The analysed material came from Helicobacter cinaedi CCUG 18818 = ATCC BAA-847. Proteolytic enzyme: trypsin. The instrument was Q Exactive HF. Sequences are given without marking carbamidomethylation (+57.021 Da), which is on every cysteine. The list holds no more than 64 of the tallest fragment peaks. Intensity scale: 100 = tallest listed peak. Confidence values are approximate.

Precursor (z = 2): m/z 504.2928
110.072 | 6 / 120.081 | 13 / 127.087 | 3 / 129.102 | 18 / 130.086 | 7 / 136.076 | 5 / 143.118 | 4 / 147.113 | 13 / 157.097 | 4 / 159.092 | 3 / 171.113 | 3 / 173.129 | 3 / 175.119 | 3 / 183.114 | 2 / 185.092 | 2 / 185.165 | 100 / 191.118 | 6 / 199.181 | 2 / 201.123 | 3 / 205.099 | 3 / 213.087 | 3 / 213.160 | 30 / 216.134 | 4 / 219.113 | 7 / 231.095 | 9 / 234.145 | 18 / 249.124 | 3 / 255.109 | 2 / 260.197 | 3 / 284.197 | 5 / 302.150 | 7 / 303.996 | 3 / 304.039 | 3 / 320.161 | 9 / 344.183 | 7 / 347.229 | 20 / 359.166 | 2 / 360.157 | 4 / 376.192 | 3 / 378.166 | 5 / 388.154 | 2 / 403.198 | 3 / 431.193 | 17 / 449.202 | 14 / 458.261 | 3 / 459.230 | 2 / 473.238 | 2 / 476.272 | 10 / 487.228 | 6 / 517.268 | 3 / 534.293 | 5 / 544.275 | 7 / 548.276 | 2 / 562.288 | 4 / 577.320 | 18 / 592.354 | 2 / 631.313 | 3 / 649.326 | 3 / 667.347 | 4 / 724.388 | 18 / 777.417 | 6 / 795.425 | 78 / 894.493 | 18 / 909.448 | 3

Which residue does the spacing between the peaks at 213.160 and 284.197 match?
The separation is 71.037, consistent with alanine (A) at residue mass 71.037.

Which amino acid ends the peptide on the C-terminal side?
It is lysine (K).

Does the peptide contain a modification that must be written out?
No, none.

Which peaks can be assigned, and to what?
ion	m/z
y1 +K	147.113
y2 +S	234.145
y3 +L	347.229
y4 +E	476.272
y5 +T	577.320
y6 +F	724.388
y7 +A	795.425
y8 +V	894.493
b2 +IV	213.160
b3 +A	284.197
y1-H2O	129.102
y1-NH3	130.086
y2-H2O	216.134
y4-H2O	458.261
y7-H2O	777.417
a2	185.165
VA-CO internal	143.118
VA internal	171.113
LS-CO internal	173.129
LS-H2O internal	183.114
AF-CO internal	191.118
LS internal	201.123
AF internal	219.113
FT internal	249.124
AFT-H2O internal	302.150
AFT internal	320.161
TEL internal	344.183
FTE-H2O internal	360.157
FTE internal	378.166
AFTE internal	449.202
imm F	120.081

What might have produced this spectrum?
IVAFTELSK - 99%

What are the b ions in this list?
b2 and b3.